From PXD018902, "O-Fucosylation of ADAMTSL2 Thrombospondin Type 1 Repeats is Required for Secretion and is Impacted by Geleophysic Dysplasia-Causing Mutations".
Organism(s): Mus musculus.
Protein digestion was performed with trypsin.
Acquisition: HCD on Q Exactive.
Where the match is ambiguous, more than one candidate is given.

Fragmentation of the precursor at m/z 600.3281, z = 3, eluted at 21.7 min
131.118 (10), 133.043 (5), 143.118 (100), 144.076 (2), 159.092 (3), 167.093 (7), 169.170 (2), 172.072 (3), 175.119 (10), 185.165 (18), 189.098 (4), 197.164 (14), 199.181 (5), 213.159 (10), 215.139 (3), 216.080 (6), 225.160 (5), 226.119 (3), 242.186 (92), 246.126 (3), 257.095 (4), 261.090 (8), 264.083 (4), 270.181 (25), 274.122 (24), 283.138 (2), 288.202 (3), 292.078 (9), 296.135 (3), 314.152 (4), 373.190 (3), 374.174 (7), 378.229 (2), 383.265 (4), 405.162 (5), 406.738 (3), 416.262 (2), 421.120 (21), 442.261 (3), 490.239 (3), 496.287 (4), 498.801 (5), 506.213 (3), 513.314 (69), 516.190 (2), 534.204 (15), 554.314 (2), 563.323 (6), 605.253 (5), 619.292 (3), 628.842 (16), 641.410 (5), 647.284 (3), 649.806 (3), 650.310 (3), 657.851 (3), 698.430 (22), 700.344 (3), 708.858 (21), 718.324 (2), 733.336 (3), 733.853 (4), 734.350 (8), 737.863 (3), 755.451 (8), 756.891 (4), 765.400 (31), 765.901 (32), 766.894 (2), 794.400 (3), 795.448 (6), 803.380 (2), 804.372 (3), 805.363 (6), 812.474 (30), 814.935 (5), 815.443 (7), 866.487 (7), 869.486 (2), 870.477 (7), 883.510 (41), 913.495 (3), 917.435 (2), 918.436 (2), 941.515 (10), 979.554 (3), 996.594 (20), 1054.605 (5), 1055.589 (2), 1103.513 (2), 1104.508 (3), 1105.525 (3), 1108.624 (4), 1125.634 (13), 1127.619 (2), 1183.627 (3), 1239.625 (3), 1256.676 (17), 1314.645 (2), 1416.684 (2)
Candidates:
#1 (cam)-LVLC(cam)MELANGKPQIR (confidence 0.85)
#2 something unlisted (confidence 0.15)
Mods: carbamidomethylation on the N-terminus and carbamidomethylation on C4
Calculated monoisotopic mass: 1797.9593 Da
Explained intensity: 78%
Bond coverage: 14 of 14
Species: Mus musculus
Order taken from the database: none
Peaks accounted for: 133.04 immonium C(cam); 143.12 a1; 144.08 int NG-CO; 172.07 int NG; 175.12 y1; 185.17 int VL-CO; 213.16 int VL; 226.12 int PQ; 242.19 a2; 246.13 int LC(cam)-CO; 261.09 int ME; 264.08 int C(cam)M-CO; 270.18 b2; 274.12 int LC(cam); 288.20 y2; 292.08 int C(cam)M; 373.19 int VLC(cam); 374.17 int MEL; 383.27 b3; 405.16 int LC(cam)M; 406.74 y7++; 416.26 y3; 421.12 int C(cam)ME; 442.26 y8++; 496.29 y4-NH3; 498.80 y9++; 513.31 y4; 534.20 int LC(cam)ME; 554.31 y10-H2O++; 563.32 y10++; 628.84 y11++; 641.41 y5; 698.43 y6; 700.34 y12-NH3++; 708.86 y12++; 756.89 y13-NH3++; 765.40 y13++; 765.90 y13++ isotope; 795.45 y7-NH3; 803.38 b6; 812.47 y7; 814.94 y14++; 815.44 y14++ isotope; 866.49 y8-NH3; 883.51 y8; 996.59 y9; 1125.63 y10; 1256.68 y11